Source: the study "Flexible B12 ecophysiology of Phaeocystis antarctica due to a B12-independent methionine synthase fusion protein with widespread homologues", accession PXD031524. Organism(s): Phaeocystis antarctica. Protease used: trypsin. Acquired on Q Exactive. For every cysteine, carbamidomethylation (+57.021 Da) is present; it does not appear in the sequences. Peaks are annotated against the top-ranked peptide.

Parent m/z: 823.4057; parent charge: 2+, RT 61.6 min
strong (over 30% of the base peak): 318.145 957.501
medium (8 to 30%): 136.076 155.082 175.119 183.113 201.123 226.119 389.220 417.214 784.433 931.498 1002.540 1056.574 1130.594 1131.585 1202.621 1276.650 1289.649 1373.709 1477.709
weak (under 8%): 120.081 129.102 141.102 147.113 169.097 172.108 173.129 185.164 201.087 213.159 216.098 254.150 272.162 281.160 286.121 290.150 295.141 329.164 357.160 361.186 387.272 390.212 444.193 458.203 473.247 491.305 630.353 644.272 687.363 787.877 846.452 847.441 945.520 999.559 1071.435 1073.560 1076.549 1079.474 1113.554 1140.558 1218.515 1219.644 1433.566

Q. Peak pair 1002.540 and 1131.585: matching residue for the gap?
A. The peaks are 129.045 apart, matching glutamate (E) with residue mass 129.043.

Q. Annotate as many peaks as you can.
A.
- 175.119: y1
- 473.247: y5
- 784.433: y8
- 931.498: y9
- 1002.540: y10
- 1131.585: y11
- 1202.621: y12
- 1289.649: y13
- 1477.709: y15
- 169.097: b2
- 226.119: b3
- 357.160: b4
- 444.193: b5
- 644.272: b7
- 141.102: a2
- 329.164: a4
- 286.121: internal PGM
- 417.214: internal AFPT
- 120.081: imm(F)

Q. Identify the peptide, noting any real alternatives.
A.
* APGMSAEAFPTLGGPSR (high)
Likely also present: ISAPGYVPTEQDVLR, 2+, precursor 822.93. Ions: b2 201.123, b3 272.162, y3 387.272, y8 957.501, y9 1056.574, y11 1276.650, y12 1373.709